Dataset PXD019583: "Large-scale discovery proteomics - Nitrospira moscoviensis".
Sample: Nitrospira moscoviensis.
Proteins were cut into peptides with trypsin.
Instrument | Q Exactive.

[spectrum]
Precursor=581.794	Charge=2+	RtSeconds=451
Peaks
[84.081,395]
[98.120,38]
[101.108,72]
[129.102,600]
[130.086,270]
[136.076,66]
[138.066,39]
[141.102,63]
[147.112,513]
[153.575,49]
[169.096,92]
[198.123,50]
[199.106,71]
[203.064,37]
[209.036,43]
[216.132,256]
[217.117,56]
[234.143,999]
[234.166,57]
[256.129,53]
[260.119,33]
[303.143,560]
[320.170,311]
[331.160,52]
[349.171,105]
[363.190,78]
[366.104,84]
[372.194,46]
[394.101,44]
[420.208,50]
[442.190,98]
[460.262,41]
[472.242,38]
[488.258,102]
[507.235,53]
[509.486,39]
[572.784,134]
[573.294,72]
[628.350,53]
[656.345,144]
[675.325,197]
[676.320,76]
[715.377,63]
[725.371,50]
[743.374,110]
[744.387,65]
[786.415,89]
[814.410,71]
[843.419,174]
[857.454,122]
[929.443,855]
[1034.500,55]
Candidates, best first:
  YRPAPASADSK, 99%
Chemical formula: C50H79N15O17
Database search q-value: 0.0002
Stretches of unproven order: Y1-R2, P3-A4, P5-A6
Annotation: 84.08 -> Imm-K-NH3 | 101.11 -> Imm-K | 129.10 -> y1-H2O | 130.09 -> y1-NH3 | 136.08 -> Imm-Y | 141.10 -> internal PA-CO | 147.11 -> y1 | 169.10 -> internal PA | 203.06 -> internal DS | 216.13 -> y2-H2O | 217.12 -> y2-NH3 | 234.14 -> y2 | 256.13 -> internal PAS | 303.14 -> b2-NH3 | 320.17 -> b2 | 331.16 -> y3-H2O | 349.17 -> y3 | 363.19 -> b7-H2O^2+ | 372.19 -> b7^2+ | 420.21 -> y4 | 442.19 -> internal PASAD | 460.26 -> a4 | 488.26 -> b4 | 507.24 -> y5 | 572.78 -> p-H2O^2+ | 628.35 -> a6 | 656.35 -> b6 | 675.33 -> y7 | 725.37 -> b7-H2O | 743.37 -> b7 | 814.41 -> b8 | 843.42 -> y9 | 929.44 -> b9